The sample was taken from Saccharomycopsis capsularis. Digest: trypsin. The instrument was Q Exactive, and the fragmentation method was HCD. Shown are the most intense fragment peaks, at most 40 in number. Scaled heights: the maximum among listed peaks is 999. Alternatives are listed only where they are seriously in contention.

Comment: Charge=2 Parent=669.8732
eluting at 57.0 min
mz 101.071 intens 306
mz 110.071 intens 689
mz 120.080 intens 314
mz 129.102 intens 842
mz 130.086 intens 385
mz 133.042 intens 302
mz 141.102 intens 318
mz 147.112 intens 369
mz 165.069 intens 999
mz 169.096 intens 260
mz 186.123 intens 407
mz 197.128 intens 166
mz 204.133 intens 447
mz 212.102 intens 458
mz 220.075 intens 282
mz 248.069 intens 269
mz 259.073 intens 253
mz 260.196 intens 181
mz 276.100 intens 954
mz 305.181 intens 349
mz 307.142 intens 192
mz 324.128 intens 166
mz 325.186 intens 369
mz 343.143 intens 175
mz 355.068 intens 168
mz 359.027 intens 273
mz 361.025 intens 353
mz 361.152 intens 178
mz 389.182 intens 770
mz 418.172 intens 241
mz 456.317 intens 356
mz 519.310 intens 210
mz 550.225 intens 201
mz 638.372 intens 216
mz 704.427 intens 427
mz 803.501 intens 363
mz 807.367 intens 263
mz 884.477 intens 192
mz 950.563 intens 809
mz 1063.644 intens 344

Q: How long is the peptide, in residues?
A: Its length is 11 residues.

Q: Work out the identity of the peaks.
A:
  101.071 imm(Q)
  120.080 imm(F)
  129.102 y1-H2O
  130.086 y1-NH3
  147.112 y1
  186.123 y2-H2O
  204.133 y2
  212.102 b2-CH4SO
  259.073 b2-NH3
  276.100 b2
  305.181 y3
  325.186 b3-CH4SO
  389.182 b3
  519.310 y5
  704.427 y6
  803.501 y7
  950.563 y8
  1063.644 y9

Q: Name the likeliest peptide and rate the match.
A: M[Oxidation]QIFVK[Carbamidomethyl]TLTGK
Estimated confidence: high, 90%